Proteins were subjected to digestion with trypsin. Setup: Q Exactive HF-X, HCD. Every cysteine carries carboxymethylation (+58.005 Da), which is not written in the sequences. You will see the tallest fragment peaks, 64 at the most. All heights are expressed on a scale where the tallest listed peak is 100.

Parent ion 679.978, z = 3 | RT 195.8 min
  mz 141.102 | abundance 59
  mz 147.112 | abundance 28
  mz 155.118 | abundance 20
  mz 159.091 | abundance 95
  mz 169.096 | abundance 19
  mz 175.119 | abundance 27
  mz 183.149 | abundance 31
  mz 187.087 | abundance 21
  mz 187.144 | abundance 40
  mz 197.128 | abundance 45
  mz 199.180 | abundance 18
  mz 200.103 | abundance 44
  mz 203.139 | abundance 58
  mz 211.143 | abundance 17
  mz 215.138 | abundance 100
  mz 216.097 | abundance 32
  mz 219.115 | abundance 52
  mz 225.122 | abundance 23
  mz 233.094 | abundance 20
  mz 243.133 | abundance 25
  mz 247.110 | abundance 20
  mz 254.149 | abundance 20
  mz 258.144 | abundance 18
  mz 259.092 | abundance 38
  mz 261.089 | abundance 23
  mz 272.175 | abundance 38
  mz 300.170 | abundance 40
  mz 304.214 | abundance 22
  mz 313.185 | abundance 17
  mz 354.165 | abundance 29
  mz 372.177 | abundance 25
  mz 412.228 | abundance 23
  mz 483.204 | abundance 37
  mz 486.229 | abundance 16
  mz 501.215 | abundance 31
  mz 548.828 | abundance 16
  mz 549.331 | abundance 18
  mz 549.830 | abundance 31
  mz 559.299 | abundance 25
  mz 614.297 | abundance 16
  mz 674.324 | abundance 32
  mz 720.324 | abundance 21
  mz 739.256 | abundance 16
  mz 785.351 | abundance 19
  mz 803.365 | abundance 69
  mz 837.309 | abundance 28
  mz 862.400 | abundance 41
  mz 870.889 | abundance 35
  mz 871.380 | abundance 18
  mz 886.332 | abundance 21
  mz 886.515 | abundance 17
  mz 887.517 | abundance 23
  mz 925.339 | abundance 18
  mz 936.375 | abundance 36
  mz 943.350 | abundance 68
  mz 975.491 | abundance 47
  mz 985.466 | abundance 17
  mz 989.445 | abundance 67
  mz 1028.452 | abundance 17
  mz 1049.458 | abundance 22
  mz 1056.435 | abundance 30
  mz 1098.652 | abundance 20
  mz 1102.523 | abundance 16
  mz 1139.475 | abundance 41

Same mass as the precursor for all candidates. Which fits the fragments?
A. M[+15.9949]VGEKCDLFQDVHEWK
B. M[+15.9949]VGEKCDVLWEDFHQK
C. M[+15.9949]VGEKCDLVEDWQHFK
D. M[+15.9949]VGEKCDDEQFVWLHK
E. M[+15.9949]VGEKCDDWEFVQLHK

The answer is M[+15.9949]VGEKCDVLWEDFHQK, option B.

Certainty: 0.90
Matched peaks: 147.112 (y1), 412.228 (y3), 559.299 (y4), 674.324 (y5), 803.365 (y6), 989.445 (y7), 1102.523 (y8), 247.110 (b2), 837.309 (b7), 936.375 (b8), 1049.458 (b9), 258.144 (y2-NH3), 785.351 (y6-H2O), 985.466 (b9-CH4SO), 219.115 (a2), 159.091 (immonium W)